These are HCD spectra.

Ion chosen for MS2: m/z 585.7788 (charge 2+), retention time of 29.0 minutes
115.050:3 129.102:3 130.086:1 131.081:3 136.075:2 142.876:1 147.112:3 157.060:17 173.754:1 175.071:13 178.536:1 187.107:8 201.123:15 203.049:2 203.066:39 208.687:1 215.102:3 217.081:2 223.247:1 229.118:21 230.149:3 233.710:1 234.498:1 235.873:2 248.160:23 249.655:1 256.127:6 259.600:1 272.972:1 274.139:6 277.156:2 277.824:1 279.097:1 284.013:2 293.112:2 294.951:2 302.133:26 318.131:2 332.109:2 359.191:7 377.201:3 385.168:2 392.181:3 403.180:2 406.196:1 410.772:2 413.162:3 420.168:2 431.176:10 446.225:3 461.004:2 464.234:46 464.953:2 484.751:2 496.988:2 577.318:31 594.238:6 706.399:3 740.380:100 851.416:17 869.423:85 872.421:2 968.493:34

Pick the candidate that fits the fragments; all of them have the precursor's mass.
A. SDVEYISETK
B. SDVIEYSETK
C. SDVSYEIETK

A - SDVEYISETK. The b and y ions that match come to 13 for A, 9 for B and 8 for C.

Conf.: 99%
Interpreted peaks: 129.102 y1-H2O+, 130.086 y1-NH3+, 136.075 imm Y, 147.112 y1+, 175.071 a2+, 187.107 int(DV-CO), 201.123 int(IS), 203.066 b2+, 215.102 int(DV), 217.081 int(SE), 229.118 int(VE), 230.149 y2-H2O+, 248.160 y2+, 274.139 a3+, 277.156 int(YI), 293.112 int(EY), 302.133 b3+, 318.131 int(SET), 359.191 y3-H2O+, 377.201 y3+, 392.181 int(VEY), 403.180 a4+, 406.196 int(EYI), 413.162 b4-H2O+, 431.176 b4+, 446.225 y4-H2O+, 464.234 y4+, 484.751 y8++, 577.318 y5+, 594.238 b5+, 740.380 y6+, 851.416 y7-H2O+, 869.423 y7+, 968.493 y8+